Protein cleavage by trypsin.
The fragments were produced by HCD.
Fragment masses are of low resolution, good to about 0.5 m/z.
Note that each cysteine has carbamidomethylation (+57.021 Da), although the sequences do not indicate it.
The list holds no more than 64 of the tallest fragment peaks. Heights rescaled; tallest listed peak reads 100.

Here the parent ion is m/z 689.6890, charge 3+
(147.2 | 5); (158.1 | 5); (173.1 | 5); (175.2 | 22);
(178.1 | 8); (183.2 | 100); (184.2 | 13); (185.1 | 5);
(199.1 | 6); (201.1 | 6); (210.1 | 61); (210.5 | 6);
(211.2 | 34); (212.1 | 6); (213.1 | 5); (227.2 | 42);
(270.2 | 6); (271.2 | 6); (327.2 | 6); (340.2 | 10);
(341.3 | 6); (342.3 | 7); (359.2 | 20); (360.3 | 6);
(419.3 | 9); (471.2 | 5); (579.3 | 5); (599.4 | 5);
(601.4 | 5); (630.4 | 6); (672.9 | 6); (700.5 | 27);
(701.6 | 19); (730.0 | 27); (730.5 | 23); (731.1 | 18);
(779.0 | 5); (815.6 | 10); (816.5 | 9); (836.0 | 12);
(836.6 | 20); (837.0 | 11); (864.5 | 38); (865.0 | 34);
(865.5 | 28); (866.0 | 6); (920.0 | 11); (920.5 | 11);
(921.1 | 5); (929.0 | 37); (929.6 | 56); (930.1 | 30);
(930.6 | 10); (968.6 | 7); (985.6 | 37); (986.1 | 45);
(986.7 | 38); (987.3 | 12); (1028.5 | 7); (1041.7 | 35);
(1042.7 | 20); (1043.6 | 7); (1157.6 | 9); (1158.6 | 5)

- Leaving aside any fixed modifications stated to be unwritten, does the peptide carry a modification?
  No modification to report.

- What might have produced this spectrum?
  PLEGPDNFRPEDVIEALR 0.99

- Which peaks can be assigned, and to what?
  a2 183.2, y15++ 864.5, y16++ 929.0, y17++ 985.6, y9 1041.7, y12++ 730.0, y6 700.5, y1 175.2, y3 359.2, y9 M+1 1042.7, y14++ 836.0, y16-H2O++ 920.0, y7 815.6, b3 340.2, y3-NH3 342.3, y2-NH3 271.2, y2-H2O 270.2, y3 M+1 360.3, y11++ 672.9, y5 601.4, y10++ 599.4, y4-NH3 471.2

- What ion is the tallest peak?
  Ion: a2. m/z: 183.2. Corresponds to the first 2 residues (PL), charge 1+, minus CO.

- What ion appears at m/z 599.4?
  mz=599.4; ion=y10++; description=the last 10 residues (RPEDVIEALR), charge 2+

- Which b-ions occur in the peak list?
  b3.

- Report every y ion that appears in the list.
  y1, y3, y5, y6, y7, y9, y10, y11, y12, y14, y15, y16 and y17.